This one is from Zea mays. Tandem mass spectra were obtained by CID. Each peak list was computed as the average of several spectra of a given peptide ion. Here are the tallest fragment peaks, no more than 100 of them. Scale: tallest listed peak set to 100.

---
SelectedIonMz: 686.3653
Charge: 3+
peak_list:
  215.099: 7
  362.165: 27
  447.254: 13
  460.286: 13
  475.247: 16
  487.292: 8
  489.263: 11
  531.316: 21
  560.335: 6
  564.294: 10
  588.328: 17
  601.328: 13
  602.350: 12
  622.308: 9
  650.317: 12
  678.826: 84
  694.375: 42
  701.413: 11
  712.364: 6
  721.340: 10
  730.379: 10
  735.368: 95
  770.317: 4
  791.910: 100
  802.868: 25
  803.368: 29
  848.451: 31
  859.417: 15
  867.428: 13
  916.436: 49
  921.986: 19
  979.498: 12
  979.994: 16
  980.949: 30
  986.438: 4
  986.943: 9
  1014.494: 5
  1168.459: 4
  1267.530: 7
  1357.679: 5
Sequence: VDFILLGGDLFHENKPSR (0.99)
Modified residues: none
Elemental formula: C94H145N25O27
Bonds covered: 13 of 17
Fragment matches: {"y(4)": 487.29, "y(5)": 601.33, "y(6)": 730.38, "y(7)": 867.43, "y(8)": 1014.49, "y(9)^2+": 564.29, "y(11)^2+": 650.32, "y(12)^2+": 678.83, "y(13)^2+": 735.37, "y(14)^2+": 791.91, "y(15)^2+": 848.45, "y(16)^2+": 921.99, "y(17)^2+": 979.50, "b(2)": 215.10, "b(3)": 362.17, "b(4)": 475.25, "b(5)": 588.33, "b(6)": 701.41, "y(6)-H2O": 712.36, "a(4)": 447.25, "a(5)": 560.34, "int. DFIL": 489.26, "y(17)^2+ iso1": 979.99}